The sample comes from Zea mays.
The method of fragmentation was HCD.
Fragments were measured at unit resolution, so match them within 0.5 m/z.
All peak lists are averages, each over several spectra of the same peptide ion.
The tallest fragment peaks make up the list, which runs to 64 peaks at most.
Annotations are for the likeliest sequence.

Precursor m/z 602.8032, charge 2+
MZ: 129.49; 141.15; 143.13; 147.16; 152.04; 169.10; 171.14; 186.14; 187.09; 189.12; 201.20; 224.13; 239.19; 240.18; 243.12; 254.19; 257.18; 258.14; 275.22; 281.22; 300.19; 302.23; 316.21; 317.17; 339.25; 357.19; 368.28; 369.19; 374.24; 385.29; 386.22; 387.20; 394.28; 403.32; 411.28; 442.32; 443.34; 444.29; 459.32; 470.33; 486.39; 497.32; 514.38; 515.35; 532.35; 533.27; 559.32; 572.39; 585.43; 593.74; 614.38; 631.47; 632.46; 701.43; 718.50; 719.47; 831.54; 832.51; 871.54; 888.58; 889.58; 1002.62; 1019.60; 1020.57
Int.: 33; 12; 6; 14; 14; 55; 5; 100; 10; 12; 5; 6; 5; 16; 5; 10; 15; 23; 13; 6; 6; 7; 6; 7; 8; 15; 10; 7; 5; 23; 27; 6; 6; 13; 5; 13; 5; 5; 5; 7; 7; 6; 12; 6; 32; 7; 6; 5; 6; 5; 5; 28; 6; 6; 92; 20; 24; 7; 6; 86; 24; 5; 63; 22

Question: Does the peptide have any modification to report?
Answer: No, none to report.

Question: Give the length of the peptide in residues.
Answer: Residue count: 11.

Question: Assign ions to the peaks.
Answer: 147.16 y1+ +K, 275.22 y2+ +Q, 403.32 y3+ +Q, 532.35 y4+ +E, 631.47 y5+ +V, 316.21 y5++, 718.50 y6+ +S, 831.54 y7+ +L, 888.58 y8+ +G, 1019.60 y9+ +M, 186.14 b2+ +GQ, 317.17 b3+ +M, 374.24 b4+ +G, 257.18 y2-H2O+, 258.14 y2-NH3+, 385.29 y3-H2O+, 386.22 y3-NH3+, 514.38 y4-H2O+, 614.38 y5-NH3+, 701.43 y6-NH3+, 871.54 y8-NH3+, 1002.62 y9-NH3+, 169.10 b2-NH3+, 300.19 b3-NH3+, 357.19 b4-NH3+, 470.33 b5-NH3+, 459.32 a5+, 387.20 y3-NH3+ M+1, 533.27 y4+ M+1, 632.46 y5+ M+1, 719.47 y6+ M+1, 832.51 y7+ M+1, 889.58 y8+ M+1, 1020.57 y9+ M+1

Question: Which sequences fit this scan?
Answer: GQMGLSVEQQK
Confidence: 99%
Other contenders: nothing close

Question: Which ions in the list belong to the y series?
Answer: y1, y2, y3, y4, y5, y6, y7, y8 and y9.

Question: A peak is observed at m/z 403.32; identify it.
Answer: The peak at m/z 403.32 is y3+: the last 3 residues (QQK), charge 1+.